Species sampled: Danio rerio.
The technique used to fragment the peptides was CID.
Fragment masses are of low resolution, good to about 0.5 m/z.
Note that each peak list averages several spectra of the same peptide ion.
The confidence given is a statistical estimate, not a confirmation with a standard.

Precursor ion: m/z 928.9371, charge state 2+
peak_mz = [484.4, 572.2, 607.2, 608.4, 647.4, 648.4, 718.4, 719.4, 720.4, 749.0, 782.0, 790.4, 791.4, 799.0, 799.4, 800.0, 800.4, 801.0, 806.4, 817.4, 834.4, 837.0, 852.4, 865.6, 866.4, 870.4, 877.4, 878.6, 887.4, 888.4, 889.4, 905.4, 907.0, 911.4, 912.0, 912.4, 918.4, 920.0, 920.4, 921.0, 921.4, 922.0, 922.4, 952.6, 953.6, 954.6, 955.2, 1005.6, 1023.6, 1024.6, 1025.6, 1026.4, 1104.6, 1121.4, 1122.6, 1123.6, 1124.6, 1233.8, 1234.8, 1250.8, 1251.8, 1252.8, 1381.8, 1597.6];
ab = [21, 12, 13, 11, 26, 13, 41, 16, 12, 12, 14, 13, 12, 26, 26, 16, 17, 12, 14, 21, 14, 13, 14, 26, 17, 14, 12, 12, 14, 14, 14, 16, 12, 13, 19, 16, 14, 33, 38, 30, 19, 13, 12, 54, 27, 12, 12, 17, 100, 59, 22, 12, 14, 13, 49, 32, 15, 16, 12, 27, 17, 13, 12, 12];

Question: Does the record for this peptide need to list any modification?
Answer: No, there is none to report.

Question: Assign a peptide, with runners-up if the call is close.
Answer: METNMQVASFAYSHIK (prob. 99%)

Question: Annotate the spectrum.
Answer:
y4: 484.4
y5: 647.4
y6: 718.4
y7: 865.6
y8: 952.6
y9: 1023.6
y10: 1122.6
y11: 1250.8
y12: 1381.8
y14^2: 799.0
b5: 607.2
b7: 834.4
b8: 905.4
b14: 1597.6
y9-H2O: 1005.6
b7-NH3: 817.4
b8-H2O: 887.4
b10-H2O: 1121.4
a7: 806.4
parent-H2O^2: 920.4
y5 M+1: 648.4
y6 M+1: 719.4
y7 M+1: 866.4
y8 M+1: 953.6
y9 M+1: 1024.6
y10 M+1: 1123.6
y11 M+1: 1251.8

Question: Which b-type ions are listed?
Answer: b5, b7, b8 and b14.

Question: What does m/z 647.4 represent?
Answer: m/z: 647.4 | Ion: y5 | Description: the last 5 residues (YSHIK), charge 1+

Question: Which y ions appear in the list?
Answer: y4, y5, y6, y7, y8, y9, y10, y11, y12 and y14.